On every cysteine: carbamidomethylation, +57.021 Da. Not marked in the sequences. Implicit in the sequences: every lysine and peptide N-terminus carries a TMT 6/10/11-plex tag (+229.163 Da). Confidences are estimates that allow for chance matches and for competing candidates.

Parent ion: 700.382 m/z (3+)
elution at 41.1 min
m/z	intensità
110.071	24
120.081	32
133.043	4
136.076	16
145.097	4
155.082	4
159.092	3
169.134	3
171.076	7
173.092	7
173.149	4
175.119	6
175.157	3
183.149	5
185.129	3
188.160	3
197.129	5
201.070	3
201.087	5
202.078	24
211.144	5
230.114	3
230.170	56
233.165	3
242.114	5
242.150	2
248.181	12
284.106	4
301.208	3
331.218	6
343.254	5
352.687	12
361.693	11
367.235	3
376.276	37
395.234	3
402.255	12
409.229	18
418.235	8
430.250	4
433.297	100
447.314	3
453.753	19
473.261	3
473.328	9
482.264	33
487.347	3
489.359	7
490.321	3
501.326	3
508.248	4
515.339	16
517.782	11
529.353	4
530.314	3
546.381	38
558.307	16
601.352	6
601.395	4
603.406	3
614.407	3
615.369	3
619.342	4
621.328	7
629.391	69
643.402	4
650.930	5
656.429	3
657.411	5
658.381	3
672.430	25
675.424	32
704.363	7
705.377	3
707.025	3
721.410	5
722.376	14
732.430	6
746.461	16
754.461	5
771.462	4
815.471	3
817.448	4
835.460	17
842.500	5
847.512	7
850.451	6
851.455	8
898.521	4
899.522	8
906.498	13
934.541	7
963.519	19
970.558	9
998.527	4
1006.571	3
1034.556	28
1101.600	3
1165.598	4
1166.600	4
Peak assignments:
| m/z | ion |
|---|---|
| 376.276 | y1 +K |
| 433.297 | y2 +G |
| 546.381 | y3 +L |
| 675.424 | y4 +E |
| 746.461 | y5 +A |
| 847.512 | y6 +T |
| 934.541 | y7 +S |
| 508.248 | b2 +MM[Oxidation] |
| 621.328 | b3 +I |
| 722.376 | b4 +T |
| 835.460 | b5 +L |
| 906.498 | b6 +A |
| 963.519 | b7 +G |
| 1034.556 | b8 +A |
| 1165.598 | b9 +M |
| 529.353 | y3-17 |
| 657.411 | y4-18 |
| 658.381 | b4-64 |
| 704.363 | b4-18 |
| 771.462 | b5-64 |
| 817.448 | b5-18 |
| 842.500 | b6-64 |
| 899.522 | b7-64 |
| 970.558 | b8-64 |
| 1101.600 | b9-64 |
| 242.150 | int. LAG |
| 230.170 | intact tag |
| 1166.600 | b9 isotope |
Peptide call: MM[Oxidation]ITLAGAMSTAELGK
Confidence: 0.50
Runners-up: M[Oxidation]MITLAGAMSTAELGK - 0.45
Observed mass: 2098.124 Da

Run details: Sample from Chryseobacterium sp. P567. Experimental condition: strain: WX1; material: cells; time: 24 h; medium: doxycycline degradation medium. The proteins had been digested by trypsin. Instrument: Orbitrap Exploris 480 (fragmentation by HCD).